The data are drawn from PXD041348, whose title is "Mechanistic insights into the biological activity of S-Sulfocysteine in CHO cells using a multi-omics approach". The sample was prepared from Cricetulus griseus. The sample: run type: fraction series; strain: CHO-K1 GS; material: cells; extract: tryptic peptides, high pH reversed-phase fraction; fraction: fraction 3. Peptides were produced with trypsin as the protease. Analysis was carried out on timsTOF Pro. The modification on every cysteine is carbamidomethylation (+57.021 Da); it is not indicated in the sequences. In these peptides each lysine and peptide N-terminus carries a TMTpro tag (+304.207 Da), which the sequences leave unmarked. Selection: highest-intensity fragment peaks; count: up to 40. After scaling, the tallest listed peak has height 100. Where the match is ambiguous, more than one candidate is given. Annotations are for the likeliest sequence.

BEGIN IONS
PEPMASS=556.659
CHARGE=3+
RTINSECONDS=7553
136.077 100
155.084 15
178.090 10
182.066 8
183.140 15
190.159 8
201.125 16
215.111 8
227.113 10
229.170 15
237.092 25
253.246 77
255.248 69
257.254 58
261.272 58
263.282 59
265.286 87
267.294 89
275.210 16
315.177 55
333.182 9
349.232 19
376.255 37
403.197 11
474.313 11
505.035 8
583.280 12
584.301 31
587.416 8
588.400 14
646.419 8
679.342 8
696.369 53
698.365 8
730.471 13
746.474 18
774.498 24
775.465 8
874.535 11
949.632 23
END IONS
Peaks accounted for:
* 333.18 = y3
* 583.28 = y5
* 696.37 = y6
* 376.26 = b1
* 588.40 = b3
* 315.18 = y3-H2O
* 403.20 = y4-NH3
* 679.34 = y6-NH3
* 136.08 = imm Y
Likeliest peptide: AVLGEVVLYSGTR
Reliability: 0.90
Monoisotopic mass: 1666.9579 Da
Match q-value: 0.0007
Observed mass: 1666.955 Da
Order taken from the database: V2-L3, G4-V7, Y9-S10, G11-R13